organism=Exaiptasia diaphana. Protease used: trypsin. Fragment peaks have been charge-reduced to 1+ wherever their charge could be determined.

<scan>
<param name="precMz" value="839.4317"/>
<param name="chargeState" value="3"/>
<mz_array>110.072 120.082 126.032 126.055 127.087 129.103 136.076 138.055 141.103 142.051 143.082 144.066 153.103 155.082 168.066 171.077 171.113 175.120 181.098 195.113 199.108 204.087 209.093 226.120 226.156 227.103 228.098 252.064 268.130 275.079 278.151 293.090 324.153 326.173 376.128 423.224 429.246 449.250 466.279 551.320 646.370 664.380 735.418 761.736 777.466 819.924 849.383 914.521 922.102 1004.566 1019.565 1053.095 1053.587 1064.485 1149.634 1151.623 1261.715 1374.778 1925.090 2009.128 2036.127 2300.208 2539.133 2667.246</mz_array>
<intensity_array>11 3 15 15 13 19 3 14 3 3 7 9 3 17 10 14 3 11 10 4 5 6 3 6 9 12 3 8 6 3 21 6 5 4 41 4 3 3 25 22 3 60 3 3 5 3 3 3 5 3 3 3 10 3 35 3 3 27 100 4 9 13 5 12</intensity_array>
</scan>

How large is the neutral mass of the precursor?
With 1.00728 as the proton mass, (m/z − 1.00728) × 3 = 2515.273 Da.

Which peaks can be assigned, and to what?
[(171.113, "internal-TP-28"), (175.120, "y1"), (181.098, "internal-TP-18"), (195.113, "internal-PP"), (199.108, "internal-TP"), (209.093, "internal-PE-18"), (226.156, "internal-KP"), (227.103, "internal-PE"), (326.173, "internal-PEV"), (376.128, "internal-PPT(+79.97)"), (423.224, "internal-PPEV"), (449.250, "y4-17"), (466.279, "y4"), (551.320, "internal-PPEVK"), (646.370, "y6-18"), (664.380, "y6"), (777.466, "y7"), (914.521, "y17^2+"), (1004.566, "y19-98^2+"), (1053.095, "y20-98^2+"), (1149.634, "y11"), (1374.778, "y13"), (1925.090, "y18"), (2300.208, "y21")]

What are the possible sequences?
DTPPT(+79.97)PPEVKPKPTSSLPTPPPR
ID confidence: 0.95

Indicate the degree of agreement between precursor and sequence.
A theoretical m/z of 839.4314 puts the error at +0.4 ppm.

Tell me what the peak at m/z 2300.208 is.
For m/z 2300.208, the assignment is y21: the last 21 residues (PPTPPEVKPKPTSSLPTPPPR), charge 1+.